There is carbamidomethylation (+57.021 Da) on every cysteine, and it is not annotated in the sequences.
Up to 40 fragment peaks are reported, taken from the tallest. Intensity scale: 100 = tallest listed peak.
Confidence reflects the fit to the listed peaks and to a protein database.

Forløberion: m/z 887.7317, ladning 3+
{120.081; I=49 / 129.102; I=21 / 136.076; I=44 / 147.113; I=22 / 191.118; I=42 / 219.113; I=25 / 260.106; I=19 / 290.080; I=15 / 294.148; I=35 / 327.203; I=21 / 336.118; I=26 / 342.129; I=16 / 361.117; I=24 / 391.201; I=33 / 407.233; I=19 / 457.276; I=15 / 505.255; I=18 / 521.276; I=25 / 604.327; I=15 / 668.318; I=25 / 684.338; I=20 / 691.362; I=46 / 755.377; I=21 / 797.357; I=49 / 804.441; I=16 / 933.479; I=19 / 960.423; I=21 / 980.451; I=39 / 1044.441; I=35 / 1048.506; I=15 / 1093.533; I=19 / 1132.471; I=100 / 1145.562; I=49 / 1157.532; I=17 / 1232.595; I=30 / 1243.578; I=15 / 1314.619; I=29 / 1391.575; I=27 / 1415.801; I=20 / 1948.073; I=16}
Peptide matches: {"M(+15.99)VHNGIEYGDMQLICEAYNLM(+15.99)K": "99%"}
Monoisotopic mass: 2660.1743 Da; Error: -0.4 ppm; Bonds covered: 13 of 21; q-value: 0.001; Observed mass: 2660.173 Da; Order not fixed by the main ion series: M1-I6, G9-D10, M11-Q12, C15-E16
Marked peaks: y1-H2O (129.102) | immonium Y (136.076) | y1 (147.113) | a2 (219.113) | internal MQ (260.106) | internal CE (290.080) | y2 (294.148) | internal YGD (336.118) | internal CEA (361.117) | y3 (407.233) | y4-CH4SO (457.276) | y4 (521.276) | b6 (668.318) | y5 (684.338) | y6 (755.377) | b7 (797.357) | b8 (960.423) | y8-CH4SO (980.451) | y8 (1044.441) | y9-CH4SO (1093.533) | b10 (1132.471) | y9 (1157.532) | b12 (1391.575)

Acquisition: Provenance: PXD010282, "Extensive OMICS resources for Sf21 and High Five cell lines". Species listed for the study: Spodoptera frugiperda and Trichoplusia ni. Recorded for this sample: strain: Sf21; material: cells; extract: tryptic peptides, high pH reversed-phase prefractionated; method: MaxQuant Andromeda peak list, HCD FTMS. The protease used was trypsin. The peak lists were processed by MaxQuant, which moves fragments of known charge to their 1+ m/z.